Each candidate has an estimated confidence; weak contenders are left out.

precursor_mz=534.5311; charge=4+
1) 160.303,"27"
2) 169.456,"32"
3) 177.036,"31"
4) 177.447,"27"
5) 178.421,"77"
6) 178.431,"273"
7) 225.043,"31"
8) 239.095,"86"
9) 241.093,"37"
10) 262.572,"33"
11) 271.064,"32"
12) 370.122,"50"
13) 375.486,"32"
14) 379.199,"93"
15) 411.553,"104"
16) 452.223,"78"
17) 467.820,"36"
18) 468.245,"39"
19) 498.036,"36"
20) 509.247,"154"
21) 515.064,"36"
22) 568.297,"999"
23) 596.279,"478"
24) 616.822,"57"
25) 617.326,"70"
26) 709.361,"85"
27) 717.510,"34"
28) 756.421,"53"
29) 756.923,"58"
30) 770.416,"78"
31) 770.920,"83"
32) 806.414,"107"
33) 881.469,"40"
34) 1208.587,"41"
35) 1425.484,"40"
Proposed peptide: REEAPS[Formyl]LRPAPPPISGGGYR
Match confidence: outside chance
Not ruled out: [Formyl]-REEAPSLRPAPPPISGGGYR - outside chance
These differ only in where the modification sits.
Explained peaks (first sequence): 568.297 is b10++ | 596.279 is y6 | 509.247 is y5 | 806.414 is y8 | 411.553 is b11+++ | 379.199 is b10+++ | 709.361 is y7 | 770.920 is b14++ 13C | 452.223 is y4 | 770.416 is b14++ | 617.326 is y18+++ | 616.822 is b11++

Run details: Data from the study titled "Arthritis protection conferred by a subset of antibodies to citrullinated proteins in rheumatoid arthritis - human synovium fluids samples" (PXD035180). The origin of the sample is Homo sapiens. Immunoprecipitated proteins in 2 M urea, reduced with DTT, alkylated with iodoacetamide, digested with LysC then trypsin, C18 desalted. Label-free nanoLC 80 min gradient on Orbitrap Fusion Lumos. Conditions of this sample: material: synovial fluid, immunoprecipitated; clinical group: rheumatoid arthritis. The protease here was trypsin. The mass spectrometer used was Orbitrap Fusion Lumos, with HCD as the fragmentation method.